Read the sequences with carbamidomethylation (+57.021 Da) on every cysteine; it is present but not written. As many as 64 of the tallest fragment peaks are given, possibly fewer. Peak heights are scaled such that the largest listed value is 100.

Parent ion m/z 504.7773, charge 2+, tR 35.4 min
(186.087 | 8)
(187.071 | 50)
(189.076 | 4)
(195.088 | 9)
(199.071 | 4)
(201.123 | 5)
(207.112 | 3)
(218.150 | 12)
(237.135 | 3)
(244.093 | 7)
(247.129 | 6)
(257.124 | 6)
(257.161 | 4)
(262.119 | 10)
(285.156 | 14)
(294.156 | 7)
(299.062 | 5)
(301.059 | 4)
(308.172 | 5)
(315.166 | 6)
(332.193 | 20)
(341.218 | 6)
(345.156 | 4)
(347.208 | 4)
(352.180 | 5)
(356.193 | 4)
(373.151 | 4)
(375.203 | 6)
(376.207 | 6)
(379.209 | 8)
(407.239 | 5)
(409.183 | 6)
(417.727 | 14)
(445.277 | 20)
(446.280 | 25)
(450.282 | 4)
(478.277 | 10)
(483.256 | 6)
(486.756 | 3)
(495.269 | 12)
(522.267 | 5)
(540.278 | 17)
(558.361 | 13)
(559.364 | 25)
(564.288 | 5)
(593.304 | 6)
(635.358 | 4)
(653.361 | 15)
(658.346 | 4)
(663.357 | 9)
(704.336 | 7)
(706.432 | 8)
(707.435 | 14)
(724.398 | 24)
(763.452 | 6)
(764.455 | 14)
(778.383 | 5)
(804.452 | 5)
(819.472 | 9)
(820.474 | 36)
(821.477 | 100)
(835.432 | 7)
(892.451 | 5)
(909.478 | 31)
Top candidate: VGQALGHVDL
Match confidence: secure, 99%
Error: +0.1 ppm | Backbone bonds with an ion: 7 of 9 | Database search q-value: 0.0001 | From protein: Phosphatidylserine decarboxylase proenzyme 1, mitochondrial (PSD1, G0SGZ1) | Position in protein: 505-514 | Organism: Chaetomium thermophilum | Order taken from the database: G2-Q3, D9-L10
Peak labels: 247.129 -> y2, 257.124 -> int. GQA, 257.161 -> a3, 285.156 -> b3, 294.156 -> int. GHV, 308.172 -> int. LGH, 356.193 -> b4, 379.209 -> int. ALGH, 407.239 -> int. LGHV, 409.183 -> int. GHVD, 417.727 -> y8-H2O++, 483.256 -> y4, 522.267 -> y5-H2O, 540.278 -> y5, 635.358 -> a7, 653.361 -> y6, 663.357 -> b7, 724.398 -> y7, 835.432 -> y8-NH3, 892.451 -> y9-NH3, 909.478 -> y9
Further peaks fit a co-eluting peptide: GEGGFLLNAK, charge 2, m/z 503.27; its peaks: 187.071 -> b2, 218.150 -> y2, 244.093 -> b3, 332.193 -> y3, 445.277 -> y4, 558.361 -> y5, 819.472 -> y8

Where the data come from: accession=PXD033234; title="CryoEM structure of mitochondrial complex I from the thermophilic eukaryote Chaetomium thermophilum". Material from Thermochaetoides thermophila was analysed. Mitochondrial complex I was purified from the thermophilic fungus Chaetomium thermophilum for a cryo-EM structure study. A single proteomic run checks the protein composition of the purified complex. The sample: material: purified mitochondrial complex I. The protein sample was treated with trypsin for digestion. The peptide ions were fragmented by HCD; the mass spectrometer was Orbitrap Fusion Lumos.